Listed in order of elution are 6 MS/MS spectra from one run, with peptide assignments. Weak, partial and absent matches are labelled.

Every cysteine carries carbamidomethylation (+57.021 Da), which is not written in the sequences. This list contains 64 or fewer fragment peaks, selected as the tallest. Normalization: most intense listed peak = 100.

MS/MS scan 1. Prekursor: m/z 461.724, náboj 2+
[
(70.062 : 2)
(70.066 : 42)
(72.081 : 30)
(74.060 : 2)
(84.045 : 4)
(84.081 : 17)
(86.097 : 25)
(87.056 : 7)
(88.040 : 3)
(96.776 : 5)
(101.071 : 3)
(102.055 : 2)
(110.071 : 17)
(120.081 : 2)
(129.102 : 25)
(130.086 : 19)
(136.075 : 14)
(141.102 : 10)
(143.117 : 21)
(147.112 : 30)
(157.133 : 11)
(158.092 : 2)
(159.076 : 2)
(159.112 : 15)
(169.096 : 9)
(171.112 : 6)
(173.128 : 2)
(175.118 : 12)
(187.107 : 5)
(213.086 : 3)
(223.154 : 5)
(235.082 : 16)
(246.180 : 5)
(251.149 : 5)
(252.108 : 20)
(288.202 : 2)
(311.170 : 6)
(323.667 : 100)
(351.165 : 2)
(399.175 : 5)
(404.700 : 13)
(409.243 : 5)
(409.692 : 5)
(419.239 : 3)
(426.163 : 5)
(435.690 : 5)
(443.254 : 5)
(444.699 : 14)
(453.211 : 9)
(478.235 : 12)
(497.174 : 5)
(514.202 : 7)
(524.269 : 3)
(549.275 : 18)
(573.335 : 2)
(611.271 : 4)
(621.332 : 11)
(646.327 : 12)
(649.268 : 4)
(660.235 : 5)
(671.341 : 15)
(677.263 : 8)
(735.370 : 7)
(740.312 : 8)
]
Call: NHFDYVK (0.99)
Stretches of unproven order: none
Labelled peaks:
imm(V): 72.081
imm(K-NH3): 84.081
a_1: 87.056
imm(D): 88.040
imm(H): 110.071
imm(F): 120.081
y_1-H2O: 129.102
y_1-NH3: 130.086
imm(Y): 136.075
y_1: 147.112
b_2-NH3: 235.082
y_2: 246.180
b_2: 252.108
b_3: 399.175
y_6(2+): 404.700
y_3: 409.243
int(FDY): 426.163
precursor-NH3(2+): 453.211
b_4-NH3: 497.174
b_4: 514.202
y_4: 524.269
a_5: 649.268
b_5-NH3: 660.235
y_5: 671.341
b_5: 677.263

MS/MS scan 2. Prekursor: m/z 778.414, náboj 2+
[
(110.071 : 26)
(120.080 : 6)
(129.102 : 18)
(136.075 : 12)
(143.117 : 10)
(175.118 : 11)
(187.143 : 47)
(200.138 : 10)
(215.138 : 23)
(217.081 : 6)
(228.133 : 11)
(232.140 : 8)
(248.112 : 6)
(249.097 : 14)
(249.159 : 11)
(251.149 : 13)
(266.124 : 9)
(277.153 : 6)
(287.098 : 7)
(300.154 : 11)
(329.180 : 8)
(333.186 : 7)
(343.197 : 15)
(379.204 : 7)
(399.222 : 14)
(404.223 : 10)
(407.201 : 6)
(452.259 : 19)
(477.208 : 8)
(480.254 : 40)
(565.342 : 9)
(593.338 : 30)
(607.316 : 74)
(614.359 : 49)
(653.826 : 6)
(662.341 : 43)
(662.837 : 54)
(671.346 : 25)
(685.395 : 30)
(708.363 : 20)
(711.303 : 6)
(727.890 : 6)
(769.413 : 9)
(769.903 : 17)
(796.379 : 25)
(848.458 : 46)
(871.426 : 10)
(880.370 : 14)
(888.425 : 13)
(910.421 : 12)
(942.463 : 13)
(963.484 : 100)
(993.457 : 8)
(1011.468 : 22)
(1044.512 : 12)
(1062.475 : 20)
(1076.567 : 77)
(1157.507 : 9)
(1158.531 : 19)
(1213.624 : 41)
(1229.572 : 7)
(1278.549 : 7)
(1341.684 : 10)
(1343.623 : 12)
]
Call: unknown

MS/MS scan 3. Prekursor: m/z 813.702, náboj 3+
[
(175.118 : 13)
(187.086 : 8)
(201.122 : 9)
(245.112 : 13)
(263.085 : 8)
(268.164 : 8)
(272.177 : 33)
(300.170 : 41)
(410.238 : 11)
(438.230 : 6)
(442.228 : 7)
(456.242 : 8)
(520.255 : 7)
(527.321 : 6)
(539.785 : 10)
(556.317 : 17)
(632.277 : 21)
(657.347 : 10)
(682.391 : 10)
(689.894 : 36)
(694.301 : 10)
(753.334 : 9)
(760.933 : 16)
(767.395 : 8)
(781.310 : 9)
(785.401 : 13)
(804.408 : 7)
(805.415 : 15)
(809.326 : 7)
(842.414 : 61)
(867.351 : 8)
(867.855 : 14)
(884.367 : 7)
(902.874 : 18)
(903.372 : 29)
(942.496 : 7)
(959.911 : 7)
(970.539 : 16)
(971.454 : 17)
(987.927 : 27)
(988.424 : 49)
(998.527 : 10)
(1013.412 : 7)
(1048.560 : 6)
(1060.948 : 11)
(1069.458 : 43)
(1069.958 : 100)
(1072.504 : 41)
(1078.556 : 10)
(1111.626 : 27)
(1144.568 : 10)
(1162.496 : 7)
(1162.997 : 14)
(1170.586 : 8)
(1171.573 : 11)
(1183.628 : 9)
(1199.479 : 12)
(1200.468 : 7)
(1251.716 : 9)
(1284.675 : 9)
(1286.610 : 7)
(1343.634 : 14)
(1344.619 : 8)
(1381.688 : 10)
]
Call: IWYGIATAHDFESHDGMTEEK selected as M+2 (0.99)
Stretches of unproven order: H9-H14, G16-K21
Labelled peaks:
y_4-NH3(2+): 245.112
a_2: 272.177
b_2: 300.170
b_4: 520.255
y_6: 694.301
y_13(2+): 781.310
b_7: 805.415
y_7: 809.326
y_15(2+): 867.351
y_15(2+) iso1: 867.855
y_16(2+): 902.874
y_16(2+) iso1: 903.372
y_18(2+): 987.927
y_18(2+) iso1: 988.424
y_19-NH3(2+): 1060.948
y_19(2+): 1069.458
y_19(2+) iso1: 1069.958
y_20(2+): 1162.496
y_20(2+) iso1: 1162.997

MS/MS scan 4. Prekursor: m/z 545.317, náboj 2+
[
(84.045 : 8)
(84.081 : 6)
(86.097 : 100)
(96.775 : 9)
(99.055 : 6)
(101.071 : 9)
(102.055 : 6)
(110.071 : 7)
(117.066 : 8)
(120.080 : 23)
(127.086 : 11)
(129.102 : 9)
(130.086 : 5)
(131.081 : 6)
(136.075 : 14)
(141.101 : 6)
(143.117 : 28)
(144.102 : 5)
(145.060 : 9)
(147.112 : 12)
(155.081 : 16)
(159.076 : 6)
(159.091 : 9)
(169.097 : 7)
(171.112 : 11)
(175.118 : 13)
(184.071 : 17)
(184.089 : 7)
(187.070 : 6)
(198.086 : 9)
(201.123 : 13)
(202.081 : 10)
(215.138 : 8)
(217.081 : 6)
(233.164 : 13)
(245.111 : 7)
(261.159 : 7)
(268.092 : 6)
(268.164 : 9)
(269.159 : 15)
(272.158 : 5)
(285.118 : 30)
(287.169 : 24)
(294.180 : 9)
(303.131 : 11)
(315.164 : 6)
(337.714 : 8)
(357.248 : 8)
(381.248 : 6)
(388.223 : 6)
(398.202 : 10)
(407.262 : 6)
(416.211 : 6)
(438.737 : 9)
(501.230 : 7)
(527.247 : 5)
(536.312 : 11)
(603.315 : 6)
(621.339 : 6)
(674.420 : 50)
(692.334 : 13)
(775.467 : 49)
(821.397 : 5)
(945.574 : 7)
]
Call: GSGITPGLLFK (0.99)
Stretches of unproven order: G1-S2, P6-L8
Labelled peaks:
imm(K-NH3): 84.081
imm(L/I): 86.097
a_2: 117.066
imm(F): 120.080
int(PG-CO): 127.086
y_1-H2O: 129.102
y_1-NH3: 130.086
int(GI-CO): 143.117
b_2: 145.060
y_1: 147.112
int(PG): 155.081
int(GI): 171.112
b_3-H2O: 184.071
b_3: 202.081
int(IT): 215.138
int(LF-CO): 233.164
int(LF): 261.159
int(PGL): 268.164
int(GIT): 272.158
a_4: 287.169
y_2: 294.180
b_4: 315.164
y_6(2+): 337.714
int(PGLL): 381.248
b_5-H2O: 398.202
y_3: 407.262
b_5: 416.211
precursor-H2O(2+): 536.312
y_6: 674.420
y_7: 775.467
y_9: 945.574

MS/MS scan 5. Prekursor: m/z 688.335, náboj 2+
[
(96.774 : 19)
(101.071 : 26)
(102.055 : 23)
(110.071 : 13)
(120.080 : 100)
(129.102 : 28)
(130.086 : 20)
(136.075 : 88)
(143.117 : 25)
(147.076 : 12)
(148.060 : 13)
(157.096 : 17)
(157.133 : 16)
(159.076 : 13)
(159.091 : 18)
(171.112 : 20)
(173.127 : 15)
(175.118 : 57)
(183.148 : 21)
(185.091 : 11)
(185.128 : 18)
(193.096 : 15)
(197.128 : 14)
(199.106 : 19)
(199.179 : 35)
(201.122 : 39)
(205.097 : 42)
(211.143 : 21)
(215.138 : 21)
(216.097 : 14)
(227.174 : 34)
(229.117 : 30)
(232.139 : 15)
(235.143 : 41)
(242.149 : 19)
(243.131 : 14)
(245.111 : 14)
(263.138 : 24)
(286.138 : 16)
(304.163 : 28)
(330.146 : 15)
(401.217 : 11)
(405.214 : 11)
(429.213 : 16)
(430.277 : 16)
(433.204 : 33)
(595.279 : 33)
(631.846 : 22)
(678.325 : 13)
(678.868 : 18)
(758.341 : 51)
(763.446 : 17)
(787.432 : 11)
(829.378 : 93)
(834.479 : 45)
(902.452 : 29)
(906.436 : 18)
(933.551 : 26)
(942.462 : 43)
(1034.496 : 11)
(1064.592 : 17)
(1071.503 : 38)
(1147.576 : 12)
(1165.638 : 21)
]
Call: FGVEIAYSFEGR selected as M+1 (0.99)
Stretches of unproven order: F1-G2, S8-E10
Labelled peaks:
imm(E): 102.055
imm(F): 120.080
imm(Y): 136.075
y_1: 175.118
b_2: 205.097
y_2: 232.139
int(GVE): 286.138
b_3: 304.163
b_4: 433.204
y_5: 595.279
y_6: 758.341
y_7: 829.378
y_8: 942.462
y_9: 1071.503

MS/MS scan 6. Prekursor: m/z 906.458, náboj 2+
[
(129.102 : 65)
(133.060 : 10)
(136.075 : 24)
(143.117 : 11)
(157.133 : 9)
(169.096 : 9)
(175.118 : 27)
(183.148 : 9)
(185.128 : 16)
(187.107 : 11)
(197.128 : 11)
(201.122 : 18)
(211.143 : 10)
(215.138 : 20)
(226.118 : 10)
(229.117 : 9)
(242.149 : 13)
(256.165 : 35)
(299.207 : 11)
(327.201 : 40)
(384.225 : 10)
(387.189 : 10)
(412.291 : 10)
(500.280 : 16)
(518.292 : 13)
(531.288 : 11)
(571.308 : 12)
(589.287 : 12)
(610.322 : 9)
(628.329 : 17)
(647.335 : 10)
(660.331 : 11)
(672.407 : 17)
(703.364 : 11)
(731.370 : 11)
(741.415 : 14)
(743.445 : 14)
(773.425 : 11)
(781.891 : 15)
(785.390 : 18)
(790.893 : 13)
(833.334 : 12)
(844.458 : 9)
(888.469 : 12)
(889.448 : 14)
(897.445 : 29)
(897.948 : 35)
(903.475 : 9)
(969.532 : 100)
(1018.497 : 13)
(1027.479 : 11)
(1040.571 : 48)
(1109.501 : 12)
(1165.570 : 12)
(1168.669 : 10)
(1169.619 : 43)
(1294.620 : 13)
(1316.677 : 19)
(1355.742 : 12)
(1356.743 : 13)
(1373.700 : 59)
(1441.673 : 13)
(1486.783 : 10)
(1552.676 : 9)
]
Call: unknown

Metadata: Conditions of this sample: organism: Synechococcus; treatment: cyanophage infection. The digest was prepared with trypsin. Fragmentation by HCD; spectra measured on Q Exactive.